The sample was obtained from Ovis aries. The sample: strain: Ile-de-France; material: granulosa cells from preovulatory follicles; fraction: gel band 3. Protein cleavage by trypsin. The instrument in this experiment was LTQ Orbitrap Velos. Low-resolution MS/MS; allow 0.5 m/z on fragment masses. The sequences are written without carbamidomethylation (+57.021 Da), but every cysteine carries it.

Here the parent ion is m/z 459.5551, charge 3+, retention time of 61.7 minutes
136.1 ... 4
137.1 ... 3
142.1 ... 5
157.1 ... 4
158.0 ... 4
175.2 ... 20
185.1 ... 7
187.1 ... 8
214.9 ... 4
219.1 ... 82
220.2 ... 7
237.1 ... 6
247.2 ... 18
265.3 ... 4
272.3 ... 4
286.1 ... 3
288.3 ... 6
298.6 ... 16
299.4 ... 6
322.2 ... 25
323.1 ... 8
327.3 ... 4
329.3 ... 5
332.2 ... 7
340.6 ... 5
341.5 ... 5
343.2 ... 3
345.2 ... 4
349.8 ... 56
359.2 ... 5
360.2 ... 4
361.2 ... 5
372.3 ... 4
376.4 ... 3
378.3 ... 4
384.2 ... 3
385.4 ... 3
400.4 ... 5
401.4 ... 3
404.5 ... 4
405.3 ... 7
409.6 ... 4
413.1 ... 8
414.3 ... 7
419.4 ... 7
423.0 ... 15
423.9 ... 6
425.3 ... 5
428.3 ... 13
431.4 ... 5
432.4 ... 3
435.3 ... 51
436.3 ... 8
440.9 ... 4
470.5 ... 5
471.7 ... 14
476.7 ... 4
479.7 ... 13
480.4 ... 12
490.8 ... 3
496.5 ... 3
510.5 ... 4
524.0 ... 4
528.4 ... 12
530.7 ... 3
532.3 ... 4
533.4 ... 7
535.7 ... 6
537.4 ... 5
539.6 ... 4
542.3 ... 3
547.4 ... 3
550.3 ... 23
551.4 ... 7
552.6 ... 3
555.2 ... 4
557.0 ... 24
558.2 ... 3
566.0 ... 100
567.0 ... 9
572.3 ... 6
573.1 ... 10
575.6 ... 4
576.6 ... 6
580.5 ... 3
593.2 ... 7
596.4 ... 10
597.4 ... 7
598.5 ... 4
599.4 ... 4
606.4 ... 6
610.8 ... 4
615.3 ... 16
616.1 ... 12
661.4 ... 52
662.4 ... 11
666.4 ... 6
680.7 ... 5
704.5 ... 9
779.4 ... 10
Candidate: FVGDIKEDLFR with a calcium ion in place of two protons (+37.947 Da); the site is not settled (prob. 90%)
Precursor neutral mass: 1375.643 Da
Fragment ions: 175.2 = y1, 219.1 = a2, 247.2 = b2, 322.2 = y2, 435.3 = y3, 436.3 = y3 M+1, 471.7 = b8++, 479.7 = y7++, 528.4 = b9++ or y8-H2O++, 532.3 = b5, 550.3 = y4, 551.4 = y4 M+1, 557.0 = y9-H2O++, 566.0 = y9++, 615.3 = y10++